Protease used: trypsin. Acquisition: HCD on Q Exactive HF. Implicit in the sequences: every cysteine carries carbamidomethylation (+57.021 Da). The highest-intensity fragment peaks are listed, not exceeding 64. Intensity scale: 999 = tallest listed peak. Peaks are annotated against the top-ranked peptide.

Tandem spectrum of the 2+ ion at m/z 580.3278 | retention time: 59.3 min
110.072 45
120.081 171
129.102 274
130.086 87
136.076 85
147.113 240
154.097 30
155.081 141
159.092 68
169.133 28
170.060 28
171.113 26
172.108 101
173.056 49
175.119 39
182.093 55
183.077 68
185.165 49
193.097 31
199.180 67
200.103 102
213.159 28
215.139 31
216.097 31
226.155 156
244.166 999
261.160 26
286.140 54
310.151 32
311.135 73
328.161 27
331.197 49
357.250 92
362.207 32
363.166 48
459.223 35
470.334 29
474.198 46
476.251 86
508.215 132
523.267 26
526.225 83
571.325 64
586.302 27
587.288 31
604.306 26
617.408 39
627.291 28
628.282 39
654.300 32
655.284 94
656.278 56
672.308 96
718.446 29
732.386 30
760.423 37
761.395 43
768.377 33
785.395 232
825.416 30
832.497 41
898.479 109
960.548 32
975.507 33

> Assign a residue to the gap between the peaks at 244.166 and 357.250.
The residue mass of leucine or isoleucine (L/I) is 113.084, which matches the gap of 113.084.

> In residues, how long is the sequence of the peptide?
Its length is 10 residues.

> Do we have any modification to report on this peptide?
Nope.

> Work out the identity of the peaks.
| m/z | ion |
|---|---|
| 147.11 | y1 +K |
| 244.17 | y2 +P |
| 357.25 | y3 +I |
| 470.33 | y4 +L |
| 617.41 | y5 +F |
| 718.45 | y6 +T |
| 832.50 | y7 +N |
| 960.55 | y8 +Q |
| 200.10 | b2 +QA |
| 328.16 | b3 +Q |
| 129.10 | y1-H2O |
| 130.09 | y1-NH3 |
| 226.16 | y2-H2O |
| 182.09 | b2-H2O |
| 183.08 | b2-NH3 |
| 310.15 | b3-H2O |
| 311.14 | b3-NH3 |
| 526.23 | b5-NH3 |
| 672.31 | b6-H2O |
| 785.40 | b7-H2O |
| 898.48 | b8-H2O |
| 172.11 | a2 |
| 571.33 | p-H2O^2+ |
| 216.10 | int(NT) |
| 261.16 | int(FL) |
| 362.21 | int(TFL) |
| 363.17 | int(NTF) |
| 476.25 | int(NTFL) |
| 120.08 | imm(F) |

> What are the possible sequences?
QAQNTFLIPK
Assignment confidence: 99%